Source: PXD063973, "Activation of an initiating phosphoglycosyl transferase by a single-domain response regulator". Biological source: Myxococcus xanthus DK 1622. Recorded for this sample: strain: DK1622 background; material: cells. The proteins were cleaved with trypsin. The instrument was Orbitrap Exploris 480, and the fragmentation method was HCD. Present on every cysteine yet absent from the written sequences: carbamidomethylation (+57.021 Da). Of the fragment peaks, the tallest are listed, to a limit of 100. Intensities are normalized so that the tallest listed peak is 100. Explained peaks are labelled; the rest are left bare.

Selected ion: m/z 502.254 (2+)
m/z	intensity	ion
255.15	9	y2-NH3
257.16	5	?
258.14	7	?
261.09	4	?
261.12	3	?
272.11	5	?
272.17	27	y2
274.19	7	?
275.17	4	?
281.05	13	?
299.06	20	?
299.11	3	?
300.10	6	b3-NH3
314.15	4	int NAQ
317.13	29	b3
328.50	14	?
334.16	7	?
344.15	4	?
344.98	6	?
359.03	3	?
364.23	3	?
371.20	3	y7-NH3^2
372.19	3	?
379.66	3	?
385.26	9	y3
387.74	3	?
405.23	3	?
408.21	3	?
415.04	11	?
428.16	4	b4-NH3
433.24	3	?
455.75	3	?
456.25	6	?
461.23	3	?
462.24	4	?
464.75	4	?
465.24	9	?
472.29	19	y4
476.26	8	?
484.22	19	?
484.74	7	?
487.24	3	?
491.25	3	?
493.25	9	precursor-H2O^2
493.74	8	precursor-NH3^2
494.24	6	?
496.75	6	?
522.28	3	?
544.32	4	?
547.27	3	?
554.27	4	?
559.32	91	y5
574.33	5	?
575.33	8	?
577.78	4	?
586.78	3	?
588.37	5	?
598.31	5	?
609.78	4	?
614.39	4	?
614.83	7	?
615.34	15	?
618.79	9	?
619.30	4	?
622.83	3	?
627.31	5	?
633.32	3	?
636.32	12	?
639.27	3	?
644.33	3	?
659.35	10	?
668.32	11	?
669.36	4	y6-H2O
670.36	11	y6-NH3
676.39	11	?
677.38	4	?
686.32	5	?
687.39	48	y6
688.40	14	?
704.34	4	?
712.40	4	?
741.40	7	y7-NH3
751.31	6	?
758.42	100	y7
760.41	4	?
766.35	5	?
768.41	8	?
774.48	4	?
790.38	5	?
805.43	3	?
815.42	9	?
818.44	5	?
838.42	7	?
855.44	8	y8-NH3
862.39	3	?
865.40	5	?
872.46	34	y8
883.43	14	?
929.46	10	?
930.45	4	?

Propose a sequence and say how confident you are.
MNAQSSLPR, firm

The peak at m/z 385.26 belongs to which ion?
m/z 385.26 = y3; the last 3 residues (LPR), charge 1+.

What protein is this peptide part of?
Glutathione S-transferase (MXAN_3623, Q1D6B3), residues 1 to 9.